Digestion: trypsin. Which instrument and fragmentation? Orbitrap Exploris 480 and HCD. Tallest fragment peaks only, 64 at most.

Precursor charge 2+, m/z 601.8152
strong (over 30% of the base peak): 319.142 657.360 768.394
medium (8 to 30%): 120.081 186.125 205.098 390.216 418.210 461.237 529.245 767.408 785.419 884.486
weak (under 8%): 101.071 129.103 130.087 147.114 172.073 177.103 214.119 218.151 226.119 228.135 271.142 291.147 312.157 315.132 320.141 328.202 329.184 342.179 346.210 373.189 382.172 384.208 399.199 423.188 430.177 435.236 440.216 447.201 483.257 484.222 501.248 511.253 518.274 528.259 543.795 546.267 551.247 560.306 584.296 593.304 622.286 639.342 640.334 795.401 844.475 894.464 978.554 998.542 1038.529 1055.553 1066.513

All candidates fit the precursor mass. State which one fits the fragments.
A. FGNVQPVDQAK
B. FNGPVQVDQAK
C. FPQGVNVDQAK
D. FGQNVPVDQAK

Option A. Match counts for b and y ions: 14 for A, 8 for B, 7 for C and 12 for D.

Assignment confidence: 99%
Ions assigned: 101.071 -> immonium Q, 120.081 -> immonium F, 129.103 -> y1-H2O, 130.087 -> y1-NH3, 147.114 -> y1, 172.073 -> int. GN, 177.103 -> a2, 186.125 -> int. NV-CO, 205.098 -> b2, 214.119 -> int. NV, 218.151 -> y2, 226.119 -> int. QP, 228.135 -> int. VQ, 271.142 -> int. GNV, 291.147 -> a3, 312.157 -> int. PVD, 315.132 -> int. DQA, 319.142 -> b3, 328.202 -> y3-H2O, 329.184 -> y6²⁺, 342.179 -> int. NVQ, 346.210 -> y3, 384.208 -> y7-H2O²⁺, 390.216 -> a4, 399.199 -> int. GNVQ, 418.210 -> b4, 440.216 -> int. QPVD, 461.237 -> y4, 511.253 -> int. PVDQA, 518.274 -> a5, 528.259 -> b5-H2O, 529.245 -> b5-NH3, 546.267 -> b5, 560.306 -> y5, 593.304 -> prec-NH3²⁺, 640.334 -> y6-NH3, 657.360 -> y6, 767.408 -> y7-H2O, 768.394 -> y7-NH3, 785.419 -> y7, 884.486 -> y8, 1038.529 -> y10-NH3, 1055.553 -> y10